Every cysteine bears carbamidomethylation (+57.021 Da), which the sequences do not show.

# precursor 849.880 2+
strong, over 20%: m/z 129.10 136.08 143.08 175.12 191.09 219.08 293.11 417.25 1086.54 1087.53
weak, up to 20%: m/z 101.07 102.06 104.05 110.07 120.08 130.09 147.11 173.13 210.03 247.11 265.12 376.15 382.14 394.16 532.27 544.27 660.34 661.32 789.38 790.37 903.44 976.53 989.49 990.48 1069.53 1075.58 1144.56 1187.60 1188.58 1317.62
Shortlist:
* SMYETPSLEQ[Deamidated]DLER 99%
Calculated monoisotopic mass: 1697.7454 Da; Source protein: Angiotensin-converting enzyme (ACE, P12821); Protein positions: 827-840; Organism: Homo sapiens; Measured neutral mass: 1697.745 Da; Order not shown by the fragments: S1-M2, L12-E13
Peaks accounted for:
- 102.06: immonium E
- 104.05: immonium M
- 136.08: immonium Y
- 175.12: y1
- 191.09: a2
- 219.08: b2
- 265.12: internal-YE-CO
- 293.11: internal-YE
- 376.15: internal-YET-H2O
- 382.14: b3
- 394.16: internal-YET
- 417.25: y3
- 532.27: y4
- 544.27: y9(2+)
- 661.32: y5
- 790.37: y6
- 903.44: y7
- 990.48: y8
- 1069.53: y9-H2O
- 1087.53: y9
- 1188.58: y10
- 1317.62: y11

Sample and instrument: Sample origin: Homo sapiens. Sample conditions: material: ejaculated spermatozoa. Enzymatic digestion was performed using trypsin. Peptides were fragmented with HCD.